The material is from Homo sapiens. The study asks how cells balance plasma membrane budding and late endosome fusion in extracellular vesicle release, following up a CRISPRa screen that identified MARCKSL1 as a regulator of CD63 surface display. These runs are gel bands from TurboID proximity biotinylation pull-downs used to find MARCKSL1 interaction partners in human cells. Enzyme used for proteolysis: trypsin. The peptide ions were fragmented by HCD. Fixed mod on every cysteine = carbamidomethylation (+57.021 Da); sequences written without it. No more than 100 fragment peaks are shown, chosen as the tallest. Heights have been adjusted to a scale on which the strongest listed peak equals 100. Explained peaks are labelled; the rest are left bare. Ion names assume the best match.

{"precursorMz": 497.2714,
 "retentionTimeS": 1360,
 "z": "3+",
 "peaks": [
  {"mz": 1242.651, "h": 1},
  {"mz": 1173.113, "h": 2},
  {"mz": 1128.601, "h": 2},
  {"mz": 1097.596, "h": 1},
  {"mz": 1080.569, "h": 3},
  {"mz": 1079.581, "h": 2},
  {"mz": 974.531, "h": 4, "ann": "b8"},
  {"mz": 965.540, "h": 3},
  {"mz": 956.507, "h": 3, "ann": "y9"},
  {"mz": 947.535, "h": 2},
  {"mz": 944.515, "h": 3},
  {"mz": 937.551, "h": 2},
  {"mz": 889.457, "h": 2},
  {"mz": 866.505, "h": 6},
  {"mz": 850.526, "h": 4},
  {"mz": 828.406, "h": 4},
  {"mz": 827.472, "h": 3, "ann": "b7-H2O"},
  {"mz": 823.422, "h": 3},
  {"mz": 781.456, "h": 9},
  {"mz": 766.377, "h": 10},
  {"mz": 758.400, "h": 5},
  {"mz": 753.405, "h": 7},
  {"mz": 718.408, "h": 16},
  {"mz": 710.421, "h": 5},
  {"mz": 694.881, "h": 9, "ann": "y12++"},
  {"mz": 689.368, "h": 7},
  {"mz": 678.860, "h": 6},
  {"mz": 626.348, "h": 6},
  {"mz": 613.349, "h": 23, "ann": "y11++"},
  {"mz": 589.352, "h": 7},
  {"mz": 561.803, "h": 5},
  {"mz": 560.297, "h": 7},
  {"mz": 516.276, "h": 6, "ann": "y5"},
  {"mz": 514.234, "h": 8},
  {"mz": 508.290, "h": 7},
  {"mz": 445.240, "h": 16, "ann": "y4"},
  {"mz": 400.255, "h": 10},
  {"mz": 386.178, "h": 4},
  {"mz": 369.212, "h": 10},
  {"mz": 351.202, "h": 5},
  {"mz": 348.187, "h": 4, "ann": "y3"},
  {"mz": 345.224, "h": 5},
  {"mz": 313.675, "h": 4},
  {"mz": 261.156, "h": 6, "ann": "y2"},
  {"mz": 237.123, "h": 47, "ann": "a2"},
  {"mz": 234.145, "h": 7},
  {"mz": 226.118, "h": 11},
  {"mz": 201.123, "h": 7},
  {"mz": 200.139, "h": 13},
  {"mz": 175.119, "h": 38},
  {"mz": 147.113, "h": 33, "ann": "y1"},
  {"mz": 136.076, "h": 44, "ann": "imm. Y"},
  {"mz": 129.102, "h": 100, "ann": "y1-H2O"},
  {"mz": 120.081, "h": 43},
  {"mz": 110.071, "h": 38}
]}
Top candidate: TYLRPITEAPSNK
Confidence: very strong
Other candidates: none in contention
Modified residues: none
Elemental formula: C66H108N18O21
Calculated monoisotopic mass: 1488.7936 Da
Error: -0.9 ppm
Share of listed intensity explained: 47%
Bond coverage: 8 of 12
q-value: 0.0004
Organism: Homo sapiens
Stretches of unproven order: L3-R4, P5-E8